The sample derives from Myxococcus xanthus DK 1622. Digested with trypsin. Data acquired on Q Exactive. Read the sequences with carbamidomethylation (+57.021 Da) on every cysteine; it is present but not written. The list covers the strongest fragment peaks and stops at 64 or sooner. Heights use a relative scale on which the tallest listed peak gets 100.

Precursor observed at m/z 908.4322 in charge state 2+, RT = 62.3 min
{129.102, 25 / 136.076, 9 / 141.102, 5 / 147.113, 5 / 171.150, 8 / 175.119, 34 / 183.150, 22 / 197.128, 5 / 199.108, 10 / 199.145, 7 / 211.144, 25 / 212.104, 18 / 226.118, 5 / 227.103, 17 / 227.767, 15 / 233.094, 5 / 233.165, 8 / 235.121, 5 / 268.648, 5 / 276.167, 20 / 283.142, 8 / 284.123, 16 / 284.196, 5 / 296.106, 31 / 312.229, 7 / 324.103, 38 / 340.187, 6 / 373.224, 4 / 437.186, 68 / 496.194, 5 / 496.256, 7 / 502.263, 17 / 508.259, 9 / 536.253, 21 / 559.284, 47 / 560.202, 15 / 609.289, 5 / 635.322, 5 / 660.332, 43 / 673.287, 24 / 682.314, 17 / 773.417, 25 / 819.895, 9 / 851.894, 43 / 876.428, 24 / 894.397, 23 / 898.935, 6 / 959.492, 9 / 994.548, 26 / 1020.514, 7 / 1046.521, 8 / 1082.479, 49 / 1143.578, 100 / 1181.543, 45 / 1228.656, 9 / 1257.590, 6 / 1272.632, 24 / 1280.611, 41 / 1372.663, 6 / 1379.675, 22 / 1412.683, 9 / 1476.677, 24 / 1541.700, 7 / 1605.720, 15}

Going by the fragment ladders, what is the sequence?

Since the precursor at m/z 908.4322 has charge 2+, its neutral mass is 1814.850 Da.

Here is the y series, read from the C-terminus and starting from water plus a proton (19.018):
y1 175.119: +156.101 = R
y2 276.167: +101.048 = T
y4 502.263: +226.096 = a gap that could be E + P
y5 559.284: +57.021 = G
y6 660.332: +101.048 = T
y7 773.417: +113.085 = L/I
y8 959.492: +186.075 = W
y9 1046.521: +87.029 = S
y10 1143.578: +97.057 = P
y11 1272.632: +129.054 = E
y13 1476.677: +204.045 = a gap that could be G + M(+15.99)
y14 1605.720: +129.043 = E
MH+ minus the last y ion: 210.14 = a gap that could be L/I + P

The b series is read from the N-terminus and starts from a proton (1.007):
b2 211.144: +210.137 = a gap that could be L/I + P
b3 340.187: +129.043 = E
b ion 673.287: +333.100 = a gap that could be M(+15.99) + W
b ion 1257.590: +584.303 = a gap, not read here

From these steps alone: [210.137 Da]E[204.045 Da]EPSWLTG[226.096 Da]TR. Mass does not tell L from I, so L stands for either.

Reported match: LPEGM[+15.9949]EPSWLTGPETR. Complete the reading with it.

LP accounts for the 210.137 gap (calc. 210.137).
GM[+15.9949] accounts for the 204.045 gap (calc. 204.057).
PE accounts for the 226.096 gap (calc. 226.095).
The whole peptide comes to 1814.851 Da, against 1814.850 measured.

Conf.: 0.99
Ion assignments: 175.119 (y1); 183.150 (a2); 199.108 (int(PE-CO)); 211.144 (b2); 227.103 (int(PE)); 276.167 (y2); 284.123 (int(PEG)); 340.187 (b3); 502.263 (y4); 559.284 (y5); 560.202 (int(PEGM[+15.9949]E)); 609.289 (b6-CH4SO); 660.332 (y6); 673.287 (b6); 773.417 (y7); 819.895 (y15-CH4SO²⁺); 851.894 (y15²⁺); 959.492 (y8); 1046.521 (y9); 1143.578 (y10); 1257.590 (b11); 1272.632 (y11); 1412.683 (y13-CH4SO); 1476.677 (y13); 1605.720 (y14)
Looks chimeric with: NPAAQEAPSEQVAEAPHPPGTPAWLR (3+), giving 212.104 (b2); 283.142 (b3); 682.314 (b7); 994.548 (y9); 1228.656 (y11)